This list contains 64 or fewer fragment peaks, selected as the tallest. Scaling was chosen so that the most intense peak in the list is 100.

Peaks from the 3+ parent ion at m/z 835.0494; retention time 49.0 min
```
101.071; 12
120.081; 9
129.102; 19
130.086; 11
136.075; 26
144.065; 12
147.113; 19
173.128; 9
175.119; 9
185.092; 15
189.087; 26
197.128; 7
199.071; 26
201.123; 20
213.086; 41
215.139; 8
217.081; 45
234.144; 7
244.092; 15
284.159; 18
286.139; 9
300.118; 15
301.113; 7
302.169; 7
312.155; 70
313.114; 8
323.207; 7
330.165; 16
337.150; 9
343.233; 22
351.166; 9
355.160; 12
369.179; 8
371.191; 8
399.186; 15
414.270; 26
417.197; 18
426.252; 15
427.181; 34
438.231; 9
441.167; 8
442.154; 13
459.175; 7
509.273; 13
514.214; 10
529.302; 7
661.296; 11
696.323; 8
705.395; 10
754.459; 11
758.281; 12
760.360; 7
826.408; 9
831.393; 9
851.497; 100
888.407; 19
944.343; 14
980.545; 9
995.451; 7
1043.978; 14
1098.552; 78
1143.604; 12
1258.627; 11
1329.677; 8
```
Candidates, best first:
1. DTLSPDVDSEDADYEPPKDAPVK 99%
PTMs: none; Molecular formula: C107H163N25O44; Calculated mass: 2502.1286 Da; Precursor mass error: -0.9 ppm; Explained intensity: 68%; Bonds covered: 14 of 22; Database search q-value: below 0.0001
Annotated peaks: 147.113 [y1+], 343.233 [y3+], 414.270 [y4+], 529.302 [y5+], 851.497 [y8+], 426.252 [y8++], 980.545 [y9+], 1143.604 [y10+], 1258.627 [y11+], 1329.677 [y12+], 888.407 [y16++], 995.451 [y18++], 1043.978 [y19++], 217.081 [b2+], 330.165 [b3+], 417.197 [b4+], 129.102 [y1-H2O+], 130.086 [y1-NH3+], 199.071 [b2-H2O+], 312.155 [b3-H2O+], 399.186 [b4-H2O+], 189.087 [a2+], 302.169 [a3+], 173.128 [int. LS-CO], 185.092 [int. SP], 197.128 [int. PV], 201.123 [int. LS], 213.086 [int. PD], 215.139 [int. TL], 300.118 [int. SPD], 323.207 [int. PPK], 427.181 [int. PDVD], 438.231 [int. PPKD], 509.273 [int. PPKDA], 514.214 [int. PDVDS], 136.075 [imm Y]

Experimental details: The sample was taken from Drosophila melanogaster. Peptides were produced with trypsin as the protease. Fragmentation was carried out by HCD, with Q Exactive as the instrument.